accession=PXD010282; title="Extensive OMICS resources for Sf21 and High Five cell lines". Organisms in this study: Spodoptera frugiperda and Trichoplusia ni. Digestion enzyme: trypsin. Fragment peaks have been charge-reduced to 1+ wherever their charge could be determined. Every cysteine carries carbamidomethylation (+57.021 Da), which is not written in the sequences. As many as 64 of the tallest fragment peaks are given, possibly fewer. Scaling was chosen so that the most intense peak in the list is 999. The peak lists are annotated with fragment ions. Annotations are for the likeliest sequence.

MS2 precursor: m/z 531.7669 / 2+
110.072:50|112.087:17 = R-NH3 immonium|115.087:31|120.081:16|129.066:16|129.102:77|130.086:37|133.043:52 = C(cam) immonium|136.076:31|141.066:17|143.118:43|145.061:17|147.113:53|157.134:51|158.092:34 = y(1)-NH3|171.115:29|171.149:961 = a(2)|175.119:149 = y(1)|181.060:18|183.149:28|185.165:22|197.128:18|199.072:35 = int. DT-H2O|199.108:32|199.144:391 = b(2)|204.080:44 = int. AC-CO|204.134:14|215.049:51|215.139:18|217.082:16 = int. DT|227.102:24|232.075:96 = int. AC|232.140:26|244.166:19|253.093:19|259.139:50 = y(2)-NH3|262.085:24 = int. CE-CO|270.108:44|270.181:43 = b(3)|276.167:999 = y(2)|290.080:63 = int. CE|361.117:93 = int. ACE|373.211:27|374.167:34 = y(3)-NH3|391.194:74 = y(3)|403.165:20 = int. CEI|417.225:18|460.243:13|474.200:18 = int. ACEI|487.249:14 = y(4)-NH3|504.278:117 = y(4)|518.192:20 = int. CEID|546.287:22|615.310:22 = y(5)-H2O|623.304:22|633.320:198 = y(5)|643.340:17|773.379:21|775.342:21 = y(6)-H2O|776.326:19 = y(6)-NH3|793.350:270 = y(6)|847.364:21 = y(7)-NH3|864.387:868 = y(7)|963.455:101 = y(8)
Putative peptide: VVACEIDTR [99%]
PTMs: only the fixed ones; Calculated mass: 1061.5175 Da; Error: +1.6 ppm; Backbone bonds with an ion: 8 of 8; Precursor neutral mass: 1061.519 Da; Stretches of unproven order: none